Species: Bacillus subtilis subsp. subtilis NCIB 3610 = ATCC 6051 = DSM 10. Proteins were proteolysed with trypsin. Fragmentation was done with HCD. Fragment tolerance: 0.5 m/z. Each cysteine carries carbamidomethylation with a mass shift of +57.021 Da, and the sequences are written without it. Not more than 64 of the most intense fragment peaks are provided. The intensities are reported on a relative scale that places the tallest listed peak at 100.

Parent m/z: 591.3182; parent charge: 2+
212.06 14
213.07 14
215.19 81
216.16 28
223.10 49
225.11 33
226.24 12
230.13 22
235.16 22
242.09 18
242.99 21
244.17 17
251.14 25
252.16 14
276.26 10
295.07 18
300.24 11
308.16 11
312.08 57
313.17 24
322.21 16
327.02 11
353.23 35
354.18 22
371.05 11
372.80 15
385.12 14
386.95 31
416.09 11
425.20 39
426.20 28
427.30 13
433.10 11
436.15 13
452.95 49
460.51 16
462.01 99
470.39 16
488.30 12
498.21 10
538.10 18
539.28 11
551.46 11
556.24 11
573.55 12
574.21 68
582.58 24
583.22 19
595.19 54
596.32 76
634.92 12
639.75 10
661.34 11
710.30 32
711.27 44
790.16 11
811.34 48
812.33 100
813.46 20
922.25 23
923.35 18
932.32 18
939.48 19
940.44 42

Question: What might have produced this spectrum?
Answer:
1. ELQTDGLIHR [99%]

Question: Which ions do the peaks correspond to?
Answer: {"215.19": "a2", "225.11": "b2-H2O", "242.99": "b2", "295.07": "y2-NH3", "312.08": "y2", "371.05": "b3", "425.20": "y3", "470.39": "y8²⁺", "595.19": "y5", "710.30": "y6", "811.34": "y7", "939.48": "y8"}